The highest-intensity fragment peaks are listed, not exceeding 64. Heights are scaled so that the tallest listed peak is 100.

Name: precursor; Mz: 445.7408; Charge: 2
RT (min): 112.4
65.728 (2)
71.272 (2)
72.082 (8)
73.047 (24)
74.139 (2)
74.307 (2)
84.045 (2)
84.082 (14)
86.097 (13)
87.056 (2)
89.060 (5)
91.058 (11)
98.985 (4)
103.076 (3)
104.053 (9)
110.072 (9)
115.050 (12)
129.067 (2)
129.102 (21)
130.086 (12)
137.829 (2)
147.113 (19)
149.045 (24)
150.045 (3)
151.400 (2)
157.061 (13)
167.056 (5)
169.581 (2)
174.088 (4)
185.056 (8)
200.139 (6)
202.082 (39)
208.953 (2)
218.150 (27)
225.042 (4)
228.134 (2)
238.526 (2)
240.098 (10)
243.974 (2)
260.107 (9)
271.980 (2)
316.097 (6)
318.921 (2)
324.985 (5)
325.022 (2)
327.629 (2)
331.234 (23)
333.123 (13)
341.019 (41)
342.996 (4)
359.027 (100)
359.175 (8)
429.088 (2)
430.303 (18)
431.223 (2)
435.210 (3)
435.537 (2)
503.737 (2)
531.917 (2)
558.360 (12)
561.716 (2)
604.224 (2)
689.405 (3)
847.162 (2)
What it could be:
* SNMQVLAK, probability 99%
Chemical formula: C37H67N11O12S
Precursor error: -2.3 ppm
Intensity explained: 45%
Species: Helicobacter pylori
Observed mass: 889.467 Da
Stretches of unproven order: S1-N2
Ions assigned: 72.082 (immonium V), 84.045 (immonium Q-17), 84.082 (immonium K-17), 86.097 (immonium L/I), 87.056 (immonium N), 104.053 (immonium M), 129.102 (y1-18), 130.086 (y1-17), 147.113 (y1), 174.088 (a2), 185.056 (b2-17), 200.139 (y2-18), 202.082 (b2), 218.150 (y2), 316.097 (b3-17), 331.234 (y3), 333.123 (b3), 359.175 (int(MQV)), 430.303 (y4), 558.360 (y5), 689.405 (y6)

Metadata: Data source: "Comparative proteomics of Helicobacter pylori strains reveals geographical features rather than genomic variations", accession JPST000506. Sample details: organism: Helicobacter pylori. Digestion protease: trypsin.